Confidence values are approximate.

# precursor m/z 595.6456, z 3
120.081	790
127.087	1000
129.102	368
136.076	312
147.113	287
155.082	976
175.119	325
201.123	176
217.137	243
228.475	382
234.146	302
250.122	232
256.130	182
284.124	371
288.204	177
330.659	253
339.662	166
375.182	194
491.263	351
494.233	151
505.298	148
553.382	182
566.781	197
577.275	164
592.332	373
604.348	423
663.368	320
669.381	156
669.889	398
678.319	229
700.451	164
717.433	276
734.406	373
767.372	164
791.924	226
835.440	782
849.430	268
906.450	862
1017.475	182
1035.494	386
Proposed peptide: HENITTAATEIIGAICK
Certainty: 0.90
Mods: none
Molecular formula: C76H129N21O26S
Error: +0.6 ppm
Intensity explained: 22%
Protein match: Small subunit processome component 20 homolog (UTP20, O75691)
Protein positions: 1629-1645
Protein's organism: Homo sapiens
Neutral mass: 1783.915 Da
Residues whose order the peaks leave open: H1-I4, T5-A7, A8-E10, G13-I15
Peaks accounted for: 147.11 y1 | 250.12 y2 | 491.26 y5 | 604.35 y6 | 717.43 y7 | 494.23 b4 | 767.37 b7 | 129.10 y1-H2O | 577.28 b5-H2O | 678.32 b6-H2O | 339.66 b6-H2O^2 | 375.18 b7-H2O^2

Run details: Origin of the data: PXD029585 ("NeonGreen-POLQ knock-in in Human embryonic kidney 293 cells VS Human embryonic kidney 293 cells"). Sample source (organism): Homo sapiens. Digestion protease: trypsin. The measurements used Orbitrap Exploris 480 as the mass spectrometer and HCD for fragmentation.